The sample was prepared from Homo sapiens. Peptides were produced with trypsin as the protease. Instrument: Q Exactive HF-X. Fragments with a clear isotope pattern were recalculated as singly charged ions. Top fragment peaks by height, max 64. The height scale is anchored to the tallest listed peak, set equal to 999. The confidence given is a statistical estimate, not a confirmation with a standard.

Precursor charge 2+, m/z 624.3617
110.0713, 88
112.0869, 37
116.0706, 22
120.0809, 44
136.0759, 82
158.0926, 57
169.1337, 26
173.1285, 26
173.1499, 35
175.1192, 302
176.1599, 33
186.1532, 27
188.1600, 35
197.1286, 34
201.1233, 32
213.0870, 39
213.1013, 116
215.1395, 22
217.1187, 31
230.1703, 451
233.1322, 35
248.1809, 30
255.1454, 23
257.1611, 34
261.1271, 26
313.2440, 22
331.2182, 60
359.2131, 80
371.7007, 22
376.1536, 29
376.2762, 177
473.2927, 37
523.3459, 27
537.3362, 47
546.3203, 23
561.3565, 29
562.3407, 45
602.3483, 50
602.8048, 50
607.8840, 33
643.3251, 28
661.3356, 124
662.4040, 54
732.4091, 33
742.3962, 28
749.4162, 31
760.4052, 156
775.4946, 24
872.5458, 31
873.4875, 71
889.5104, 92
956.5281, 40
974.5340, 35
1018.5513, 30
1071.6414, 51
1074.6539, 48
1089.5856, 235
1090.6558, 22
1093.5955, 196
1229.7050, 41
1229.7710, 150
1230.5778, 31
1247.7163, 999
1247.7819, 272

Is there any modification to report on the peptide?
Yes. On the peptide: a TMT 6/10/11-plex tag on the N-terminus.

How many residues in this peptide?
The peptide has 10 residues.

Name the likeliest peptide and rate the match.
{"(tmt)-EGSASVLTVR": "firm"}

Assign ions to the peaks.
175.1192: y1; 889.5104: y9; 359.2131: b1; 661.3356: b5; 760.4052: b6; 873.4875: b7; 974.5340: b8; 158.0926: y1-NH3; 257.1611: y2-NH3; 643.3251: b5-H2O; 742.3962: b6-H2O; 956.5281: b8-H2O; 331.2182: a1; 732.4091: a6; 1247.7163: p; 112.0869: immonium R-NH3; 230.1703: intact tag

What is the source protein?
Collagen alpha-1(VII) chain (COL7A1, Q02388), residues 583 to 592.

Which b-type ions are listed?
b1, b5, b6, b7 and b8.

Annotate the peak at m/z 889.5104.
The ion at m/z 889.5104 is y9, corresponding to the last 9 residues (GSASVLTVR), charge 1+.